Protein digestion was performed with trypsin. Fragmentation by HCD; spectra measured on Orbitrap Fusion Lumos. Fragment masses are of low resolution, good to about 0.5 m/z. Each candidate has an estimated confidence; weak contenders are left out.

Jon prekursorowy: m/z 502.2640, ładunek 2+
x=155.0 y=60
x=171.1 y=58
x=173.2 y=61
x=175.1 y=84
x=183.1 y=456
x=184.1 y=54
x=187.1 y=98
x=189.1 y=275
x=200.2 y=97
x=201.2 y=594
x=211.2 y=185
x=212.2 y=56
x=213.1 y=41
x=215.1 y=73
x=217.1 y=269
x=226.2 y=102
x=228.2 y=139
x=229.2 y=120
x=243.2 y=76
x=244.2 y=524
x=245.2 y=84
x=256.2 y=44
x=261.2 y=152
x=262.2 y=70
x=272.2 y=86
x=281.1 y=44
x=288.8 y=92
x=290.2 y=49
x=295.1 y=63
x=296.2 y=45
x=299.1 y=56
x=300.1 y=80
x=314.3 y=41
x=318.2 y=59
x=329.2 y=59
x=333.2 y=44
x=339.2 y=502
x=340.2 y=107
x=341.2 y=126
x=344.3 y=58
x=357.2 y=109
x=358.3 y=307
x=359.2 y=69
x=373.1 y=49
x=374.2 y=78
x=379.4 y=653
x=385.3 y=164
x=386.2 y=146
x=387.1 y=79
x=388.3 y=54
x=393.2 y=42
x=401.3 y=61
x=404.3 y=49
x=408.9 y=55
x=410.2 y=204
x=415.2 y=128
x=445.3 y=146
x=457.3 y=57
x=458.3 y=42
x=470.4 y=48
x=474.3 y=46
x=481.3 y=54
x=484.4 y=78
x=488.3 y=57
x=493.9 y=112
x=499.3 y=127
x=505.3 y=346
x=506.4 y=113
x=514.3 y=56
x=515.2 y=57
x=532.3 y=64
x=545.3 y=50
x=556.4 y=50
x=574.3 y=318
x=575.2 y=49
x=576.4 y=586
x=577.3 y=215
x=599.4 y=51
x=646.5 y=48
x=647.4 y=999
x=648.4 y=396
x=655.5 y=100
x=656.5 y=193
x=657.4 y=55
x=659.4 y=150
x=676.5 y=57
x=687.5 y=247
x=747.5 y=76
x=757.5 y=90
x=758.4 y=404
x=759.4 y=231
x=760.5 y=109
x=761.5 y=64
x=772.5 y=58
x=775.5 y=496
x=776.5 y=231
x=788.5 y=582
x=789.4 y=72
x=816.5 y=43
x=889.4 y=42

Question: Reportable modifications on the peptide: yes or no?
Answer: No modifications to list.

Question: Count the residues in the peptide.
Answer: Peptide length = 9 residues.

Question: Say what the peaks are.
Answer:
201.2: a2+
211.2: b2-H2O+
226.2: y2-H2O+
229.2: b2+
244.2: y2+
288.8: y5++
329.2: a3+
339.2: b3-H2O+
341.2: y3-NH3+
357.2: b3+
358.3: y3+
359.2: y3+ iso1
410.2: b4-H2O+
481.3: b5-H2O+
488.3: y4-NH3+
499.3: b5+
505.3: y4+
506.4: y4+ iso1
576.4: y5+
577.3: y5+ iso1
647.4: y6+
648.4: y6+ iso1
775.5: y7+
776.5: y7+ iso1

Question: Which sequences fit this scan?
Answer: EVQAAFNPK
Confidence: 99%

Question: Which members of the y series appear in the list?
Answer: y2, y3, y4, y5, y6 and y7.

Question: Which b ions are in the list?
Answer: b2, b3 and b5.

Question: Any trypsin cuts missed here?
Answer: Count: 0.

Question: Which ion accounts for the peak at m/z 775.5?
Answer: m/z 775.5 = y7+; the last 7 residues (QAAFNPK), charge 1+.